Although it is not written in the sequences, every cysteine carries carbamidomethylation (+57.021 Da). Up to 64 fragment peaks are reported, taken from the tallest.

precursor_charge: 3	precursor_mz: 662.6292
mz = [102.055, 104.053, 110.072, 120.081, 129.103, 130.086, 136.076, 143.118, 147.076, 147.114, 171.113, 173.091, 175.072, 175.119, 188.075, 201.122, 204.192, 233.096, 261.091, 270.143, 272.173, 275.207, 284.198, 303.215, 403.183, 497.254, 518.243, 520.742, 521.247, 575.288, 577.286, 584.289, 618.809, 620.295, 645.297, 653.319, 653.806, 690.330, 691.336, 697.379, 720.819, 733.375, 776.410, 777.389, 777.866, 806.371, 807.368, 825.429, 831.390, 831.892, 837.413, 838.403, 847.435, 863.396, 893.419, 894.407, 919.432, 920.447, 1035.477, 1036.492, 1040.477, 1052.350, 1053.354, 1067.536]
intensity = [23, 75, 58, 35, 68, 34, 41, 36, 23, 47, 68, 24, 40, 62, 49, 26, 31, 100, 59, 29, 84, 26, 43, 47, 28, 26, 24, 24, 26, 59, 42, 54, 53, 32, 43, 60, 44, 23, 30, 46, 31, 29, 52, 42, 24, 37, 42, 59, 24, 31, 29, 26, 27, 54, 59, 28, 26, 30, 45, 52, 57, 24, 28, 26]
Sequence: MEGDLN(-nh3)EM(ox)EIQLSHANR
ID confidence: very weak, 35%
Other contenders: none close
Fragment matches: 175.119 [y1], 497.254 [y4], 584.289 [y5], 697.379 [y6], 825.429 [y7], 720.819 [y12++], 863.396 [y15++], 261.091 [b2], 233.096 [a2], 102.055 [imm E], 104.053 [imm M], 110.072 [imm H]

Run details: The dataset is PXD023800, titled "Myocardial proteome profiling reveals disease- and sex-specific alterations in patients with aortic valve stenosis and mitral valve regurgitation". The material is from Homo sapiens. Left ventricular myocardial biopsies from patients with aortic valve stenosis, mitral valve regurgitation and healthy donor hearts were profiled by label-free proteomics to find disease- and sex-specific protein changes. Individual samples were measured on an Orbitrap Fusion, and a pooled reference peptide mix from all groups was measured on a Q Exactive HF-X. Cleaved with trypsin. Fragmentation by HCD.